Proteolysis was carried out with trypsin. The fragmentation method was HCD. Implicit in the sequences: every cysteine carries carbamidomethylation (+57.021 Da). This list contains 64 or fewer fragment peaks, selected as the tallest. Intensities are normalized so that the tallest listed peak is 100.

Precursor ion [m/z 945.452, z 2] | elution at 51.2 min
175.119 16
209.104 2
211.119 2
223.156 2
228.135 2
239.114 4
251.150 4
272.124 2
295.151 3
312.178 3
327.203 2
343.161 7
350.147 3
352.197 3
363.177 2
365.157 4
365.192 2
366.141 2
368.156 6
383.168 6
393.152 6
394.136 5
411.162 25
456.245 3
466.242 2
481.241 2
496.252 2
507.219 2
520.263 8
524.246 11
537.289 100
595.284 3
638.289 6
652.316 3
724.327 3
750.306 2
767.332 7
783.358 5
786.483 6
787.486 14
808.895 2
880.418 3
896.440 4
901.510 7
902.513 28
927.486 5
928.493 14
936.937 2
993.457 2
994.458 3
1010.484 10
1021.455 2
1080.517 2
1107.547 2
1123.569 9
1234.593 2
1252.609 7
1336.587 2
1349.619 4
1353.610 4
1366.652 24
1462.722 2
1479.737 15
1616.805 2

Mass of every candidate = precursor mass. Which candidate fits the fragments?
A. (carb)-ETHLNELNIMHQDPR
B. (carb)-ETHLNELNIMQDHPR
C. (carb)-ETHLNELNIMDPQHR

Option C. How many b and y ions match? 18 for A, 18 for B and 21 for C.

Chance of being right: 99%
Annotated peaks:
175.119	y1
211.119	internal TH-CO
223.156	internal HL-CO
228.135	internal LN
239.114	internal TH
251.150	internal HL
295.151	y2-NH3
312.178	y2
352.197	internal THL
363.177	internal PQH
365.192	internal HLN
383.168	a3
393.152	b3-H2O
411.162	b3
466.242	internal THLN
496.252	a4
520.263	y4-NH3
524.246	b4
537.289	y4
638.289	b5
652.316	y5
750.306	b6-NH3
767.332	b6
783.358	y6
808.895	y13^2+
880.418	b7
896.440	y7
936.937	precursor-NH3^2+
993.457	y8-NH3
994.458	b8
1010.484	y8
1107.547	b9
1123.569	y9
1234.593	y10-H2O
1252.609	y10
1336.587	b11-NH3
1349.619	y11-NH3
1353.610	b11
1366.652	y11
1462.722	y12-NH3
1479.737	y12
1616.805	y13